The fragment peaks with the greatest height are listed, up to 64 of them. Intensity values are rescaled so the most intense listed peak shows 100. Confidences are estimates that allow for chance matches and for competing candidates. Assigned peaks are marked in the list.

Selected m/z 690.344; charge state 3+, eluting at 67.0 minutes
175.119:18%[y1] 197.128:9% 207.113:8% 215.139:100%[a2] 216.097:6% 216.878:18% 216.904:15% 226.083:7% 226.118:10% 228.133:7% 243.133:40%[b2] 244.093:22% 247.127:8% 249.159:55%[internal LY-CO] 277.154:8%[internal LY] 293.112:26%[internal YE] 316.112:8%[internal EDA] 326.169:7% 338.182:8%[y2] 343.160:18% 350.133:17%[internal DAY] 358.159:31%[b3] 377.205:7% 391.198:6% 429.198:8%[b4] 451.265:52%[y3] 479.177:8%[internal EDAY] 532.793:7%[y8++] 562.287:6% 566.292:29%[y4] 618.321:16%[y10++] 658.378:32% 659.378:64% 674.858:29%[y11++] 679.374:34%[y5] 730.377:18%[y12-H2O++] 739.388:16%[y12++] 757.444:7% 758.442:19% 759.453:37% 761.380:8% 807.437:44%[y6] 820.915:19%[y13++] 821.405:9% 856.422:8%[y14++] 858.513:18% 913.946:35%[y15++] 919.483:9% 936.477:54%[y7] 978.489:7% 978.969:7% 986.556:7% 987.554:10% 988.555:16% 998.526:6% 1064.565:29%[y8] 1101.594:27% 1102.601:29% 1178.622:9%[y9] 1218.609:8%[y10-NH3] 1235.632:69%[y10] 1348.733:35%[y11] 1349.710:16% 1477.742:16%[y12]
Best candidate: LEDAYELGNKEQIDLYR
Confidence: 0.99
Mods: none
Bond coverage: 15 of 16
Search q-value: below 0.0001
From protein: DNA recombination protein RmuC (rmuC, A0AAX1K0M4)
Organism: Streptococcus mutans
Neutral mass: 2068.010 Da
Order not shown by the fragments: L1-E2

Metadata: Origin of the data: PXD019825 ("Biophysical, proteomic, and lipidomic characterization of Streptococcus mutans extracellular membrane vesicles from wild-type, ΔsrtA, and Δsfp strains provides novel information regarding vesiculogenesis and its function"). The origin of the sample is Streptococcus mutans serotype C. Sample details: material: cytoplasmic membrane; medium: Terleckyj defined medium; genotype: sfp deletion. Cleaved with trypsin. The data come from Q Exactive HF.